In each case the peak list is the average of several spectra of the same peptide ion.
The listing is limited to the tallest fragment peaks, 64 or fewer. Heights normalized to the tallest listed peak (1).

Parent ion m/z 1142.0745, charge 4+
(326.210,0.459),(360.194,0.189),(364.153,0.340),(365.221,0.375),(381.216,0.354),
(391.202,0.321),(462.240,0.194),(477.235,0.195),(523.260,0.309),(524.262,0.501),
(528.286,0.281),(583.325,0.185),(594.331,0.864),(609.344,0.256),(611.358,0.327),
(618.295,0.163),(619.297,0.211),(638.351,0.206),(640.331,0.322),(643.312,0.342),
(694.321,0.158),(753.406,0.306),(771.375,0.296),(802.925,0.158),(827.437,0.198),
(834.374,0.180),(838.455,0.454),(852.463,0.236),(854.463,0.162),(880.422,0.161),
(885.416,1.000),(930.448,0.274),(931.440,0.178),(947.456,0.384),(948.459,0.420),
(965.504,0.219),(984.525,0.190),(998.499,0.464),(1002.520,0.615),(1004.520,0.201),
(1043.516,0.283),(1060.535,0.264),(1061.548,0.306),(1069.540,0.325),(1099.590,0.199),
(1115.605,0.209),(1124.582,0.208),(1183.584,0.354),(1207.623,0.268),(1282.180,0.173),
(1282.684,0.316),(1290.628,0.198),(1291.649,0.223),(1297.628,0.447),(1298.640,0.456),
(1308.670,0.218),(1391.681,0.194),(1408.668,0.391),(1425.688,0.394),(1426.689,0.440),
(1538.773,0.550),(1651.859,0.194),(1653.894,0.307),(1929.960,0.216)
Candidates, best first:
#1 SFELADNGIIFTPQSDLVILN(+0.98)YIAN(+0.98)YIIQNNAINQDFFSK (prob. 98%)
Modifications: deamidation on N21 and deamidation on N25
Theoretical neutral mass: 4564.2690 Da
Explained intensity: 49%
Backbone bonds with an ion: 20 of 39
Species: Escherichia coli
Fragment matches: 381.216 y3 | 528.286 y4 | 643.312 y5 | 771.375 y6 | 885.416 y7 | 998.499 y8 | 1069.540 y9 | 1183.584 y10 | 1297.628 y11 | 1425.688 y12 | 1538.773 y13 | 1651.859 y14 | 1929.960 y16 | 364.153 b3 | 477.235 b4 | 834.374 b8 | 947.456 b9 | 1060.535 b10 | 1207.623 b11 | 1308.670 b12 | 1408.668 y12-NH3 | 1043.516 b10-NH3 | 640.331 int. PQSDLV | 948.459 b9 13C | 1061.548 b10 13C | 1298.640 y11 13C | 1426.689 y12 13C

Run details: Derived from Escherichia coli. The technique used to fragment the peptides was HCD.